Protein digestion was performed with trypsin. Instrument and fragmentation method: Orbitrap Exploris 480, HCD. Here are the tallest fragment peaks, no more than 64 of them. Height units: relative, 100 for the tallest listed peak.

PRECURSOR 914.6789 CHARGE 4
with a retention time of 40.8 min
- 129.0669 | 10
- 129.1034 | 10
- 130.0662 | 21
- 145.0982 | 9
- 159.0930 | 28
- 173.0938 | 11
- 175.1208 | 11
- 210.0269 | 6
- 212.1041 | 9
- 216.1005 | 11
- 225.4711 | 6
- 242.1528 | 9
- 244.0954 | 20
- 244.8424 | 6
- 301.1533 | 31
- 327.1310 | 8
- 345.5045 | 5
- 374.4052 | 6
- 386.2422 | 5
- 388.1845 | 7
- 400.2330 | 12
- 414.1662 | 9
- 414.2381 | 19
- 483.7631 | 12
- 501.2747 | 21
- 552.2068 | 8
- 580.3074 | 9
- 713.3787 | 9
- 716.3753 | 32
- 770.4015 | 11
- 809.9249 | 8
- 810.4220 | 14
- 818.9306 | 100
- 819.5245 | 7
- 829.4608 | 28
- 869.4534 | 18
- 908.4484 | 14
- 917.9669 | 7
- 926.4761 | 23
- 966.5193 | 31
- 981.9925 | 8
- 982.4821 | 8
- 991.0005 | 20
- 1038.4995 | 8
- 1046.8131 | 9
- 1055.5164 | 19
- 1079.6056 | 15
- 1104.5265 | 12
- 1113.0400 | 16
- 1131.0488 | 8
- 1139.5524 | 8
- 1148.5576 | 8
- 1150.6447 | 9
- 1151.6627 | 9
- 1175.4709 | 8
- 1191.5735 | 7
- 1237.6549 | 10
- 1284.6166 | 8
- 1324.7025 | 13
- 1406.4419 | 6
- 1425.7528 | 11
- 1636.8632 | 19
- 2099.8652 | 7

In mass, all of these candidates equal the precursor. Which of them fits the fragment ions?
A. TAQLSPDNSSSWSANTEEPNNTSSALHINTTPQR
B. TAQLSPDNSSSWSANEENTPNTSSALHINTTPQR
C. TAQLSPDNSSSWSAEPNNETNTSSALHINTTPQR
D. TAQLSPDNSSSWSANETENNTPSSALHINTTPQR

Option B.

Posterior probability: 0.99
Annotation:
  145.0982 a2
  159.0930 W immonium
  173.0938 b2
  175.1208 y1
  212.1041 PN internal
  216.1005 NT internal
  242.1528 QL internal
  244.0954 NE internal
  301.1533 b3
  327.1310 PDN internal
  386.2422 a4
  400.2330 y3
  414.1662 SPDN internal
  414.2381 b4
  483.7631 y8(2+)
  501.2747 b5
  580.3074 b6-H2O
  713.3787 y13(2+)
  716.3753 y6
  770.4015 y14(2+)
  809.9249 y15-H2O(2+)
  810.4220 y15-NH3(2+)
  818.9306 y15(2+)
  829.4608 y7
  869.4534 y16(2+)
  917.9669 y17-NH3(2+)
  926.4761 y17(2+)
  966.5193 y8
  981.9925 y18-H2O(2+)
  982.4821 y18-NH3(2+)
  991.0005 y18(2+)
  1055.5164 y19(2+)
  1079.6056 y9
  1139.5524 y21-NH3(2+)
  1150.6447 y10
  1191.5735 y22(2+)
  1284.6166 y23(2+)
  1324.7025 y12
  1425.7528 y13
  1636.8632 y15